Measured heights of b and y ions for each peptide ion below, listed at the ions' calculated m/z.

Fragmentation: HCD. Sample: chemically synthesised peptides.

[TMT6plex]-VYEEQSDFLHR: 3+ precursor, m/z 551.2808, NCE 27
<pre>
mz 156.593 intens 9 [y2(2+)]
mz 175.119 intens 38 [y1]
mz 213.135 intens 6 [y3(2+)]
mz 286.669 intens 35 [y4(2+)]
mz 312.178 intens 55 [y2]
mz 329.239 intens 26 [b1]
mz 344.182 intens 17 [y5(2+)]
mz 387.698 intens 33 [y6(2+)]
mz 425.262 intens 45 [y3]
mz 451.728 intens 14 [y7(2+)]
mz 492.302 intens 67 [b2]
mz 516.249 intens 6 [y8(2+)]
mz 572.330 intens 52 [y4]
mz 621.345 intens 100 [b3]
mz 687.357 intens 41 [y5]
mz 739.362 intens 5 [b10(2+)]
mz 750.387 intens 64 [b4]
mz 774.389 intens 70 [y6]
mz 878.446 intens 13 [b5]
mz 902.448 intens 10 [y7]
mz 965.478 intens 2 [b6]
mz 1031.490 intens 2 [y8]
mz 1080.505 intens 12 [b7]
mz 1227.573 intens 3 [b8]
mz 1340.657 intens 2 [b9]
</pre>

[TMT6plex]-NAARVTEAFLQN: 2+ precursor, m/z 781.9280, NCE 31
<pre>
mz 133.061 intens 1 [y1]
mz 261.119 intens 18 [y2]
mz 344.213 intens 7 [b1]
mz 374.203 intens 7 [y3]
mz 415.250 intens 3 [b2]
mz 421.756 intens 2 [b6(2+)]
mz 486.287 intens 18 [b3]
mz 521.272 intens 2 [y4]
mz 521.796 intens 16 [b8(2+)]
mz 595.330 intens 59 [b9(2+)]
mz 642.388 intens 2 [b4]
mz 651.872 intens 71 [b10(2+)]
mz 715.901 intens 100 [b11(2+)]
mz 741.457 intens 2 [b5]
mz 842.505 intens 2 [b6]
mz 971.547 intens 7 [b7]
mz 1042.584 intens 5 [b8]
mz 1148.606 intens 1 [y10]
mz 1189.653 intens 13 [b9]
mz 1219.643 intens 3 [y11]
mz 1302.737 intens 12 [b10]
</pre>

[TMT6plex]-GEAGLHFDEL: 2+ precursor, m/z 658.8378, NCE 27
<pre>
mz 261.145 intens 2 [y2]
mz 376.171 intens 1 [y3]
mz 397.722 intens 60 [b6(2+)]
mz 416.234 intens 3 [b2]
mz 471.256 intens 29 [b7(2+)]
mz 487.271 intens 2 [b3]
mz 523.240 intens 6 [y4]
mz 528.769 intens 68 [b8(2+)]
mz 544.293 intens 4 [b4]
mz 593.291 intens 100 [b9(2+)]
mz 657.377 intens 32 [b5]
mz 660.299 intens 12 [y5]
mz 794.436 intens 15 [b6]
</pre>

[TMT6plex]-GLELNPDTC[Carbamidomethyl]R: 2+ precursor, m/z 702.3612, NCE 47
<pre>
mz 175.119 intens 68 [y1]
mz 287.192 intens 55 [b1]
mz 335.150 intens 14 [y2]
mz 400.276 intens 43 [b2]
mz 436.197 intens 62 [y3]
mz 529.318 intens 100 [b3]
mz 551.224 intens 2 [y4]
mz 642.402 intens 23 [b4]
mz 648.277 intens 9 [y5]
mz 756.445 intens 19 [b5]
mz 762.320 intens 2 [y6]
mz 875.404 intens 3 [y7]
mz 968.525 intens 2 [b7]
</pre>